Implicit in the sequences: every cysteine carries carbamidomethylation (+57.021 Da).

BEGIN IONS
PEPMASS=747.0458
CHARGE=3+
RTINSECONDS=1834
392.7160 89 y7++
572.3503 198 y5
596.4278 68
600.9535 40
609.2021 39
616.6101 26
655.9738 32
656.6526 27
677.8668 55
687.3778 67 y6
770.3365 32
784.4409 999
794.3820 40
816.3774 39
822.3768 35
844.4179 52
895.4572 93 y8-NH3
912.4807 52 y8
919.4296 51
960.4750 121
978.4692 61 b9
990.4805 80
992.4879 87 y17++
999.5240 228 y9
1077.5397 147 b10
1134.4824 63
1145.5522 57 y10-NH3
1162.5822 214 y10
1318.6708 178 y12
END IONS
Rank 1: GVVFNEM(ox)KGVYSQPDNILGR (0.90)
PTMs: oxidation on M7; Chemical formula: C98H155N27O31S; Monoisotopic mass: 2238.1103 Da; Explained intensity: 45%; Backbone bonds with an ion: 9 of 19; Neutral mass: 2238.116 Da; Order not fixed by the main ion series: G1-V3, F4-K8, N16-R20

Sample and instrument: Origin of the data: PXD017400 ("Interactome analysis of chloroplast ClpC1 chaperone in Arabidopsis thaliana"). The sample was taken from Arabidopsis thaliana. Recorded for this sample: material: rosette leaf, StrepTactin affinity eluate. Peptides were generated by digestion with trypsin. Note that the instrument was Q Exactive.